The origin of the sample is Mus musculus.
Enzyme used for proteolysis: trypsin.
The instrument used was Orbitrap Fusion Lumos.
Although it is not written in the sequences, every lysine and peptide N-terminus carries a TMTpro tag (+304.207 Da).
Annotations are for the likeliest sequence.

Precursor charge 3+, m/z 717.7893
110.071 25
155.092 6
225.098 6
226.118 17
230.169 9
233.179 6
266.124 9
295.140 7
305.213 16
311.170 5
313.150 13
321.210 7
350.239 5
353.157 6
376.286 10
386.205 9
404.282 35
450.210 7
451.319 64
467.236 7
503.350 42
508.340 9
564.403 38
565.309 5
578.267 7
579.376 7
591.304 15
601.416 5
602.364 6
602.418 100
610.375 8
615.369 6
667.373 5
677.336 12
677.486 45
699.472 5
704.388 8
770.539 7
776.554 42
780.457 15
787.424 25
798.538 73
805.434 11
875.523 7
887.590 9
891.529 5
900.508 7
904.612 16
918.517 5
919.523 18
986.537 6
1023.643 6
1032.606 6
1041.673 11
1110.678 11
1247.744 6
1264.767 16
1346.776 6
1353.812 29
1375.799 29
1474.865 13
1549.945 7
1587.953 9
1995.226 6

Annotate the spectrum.
ion	m/z
y1	451.319
y2	564.403
y3	677.486
y4	776.554
y5	904.612
y6	1041.673
y9	1353.812
y11	1549.945
b1	404.282
b2	503.350
b3	602.418
b4	699.472
b5	798.538
b7	1023.643
b8	1110.678
b9	1247.744
b10	1375.799
b11	1474.865
b12	1587.953
y5-NH3	887.590
b9-H2O^2+	615.369
a1	376.286
a5	770.539
internal-SH	225.098
internal-PQ	226.118
internal-HQ	266.124
internal-PQS-H2O	295.140
internal-PQS	313.150
internal-QSH	353.157
internal-PQSH	450.210
internal-PQSHQ	578.267
internal-PQSHQV	677.336
Imm-H	110.071
intact tag	305.213

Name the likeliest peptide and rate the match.
VVVPVPQSHQVLIK
Reliability: very high, 99%

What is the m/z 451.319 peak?
The ion observed at m/z 451.319 is y1. It represents the last residue (K), charge 1+.

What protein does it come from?
Quinone oxidoreductase (Cryz, P47199), residues 28 to 41.

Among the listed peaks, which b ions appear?
b1, b2, b3, b4, b5, b7, b8, b9, b10, b11 and b12.

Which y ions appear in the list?
y1, y2, y3, y4, y5, y6, y9 and y11.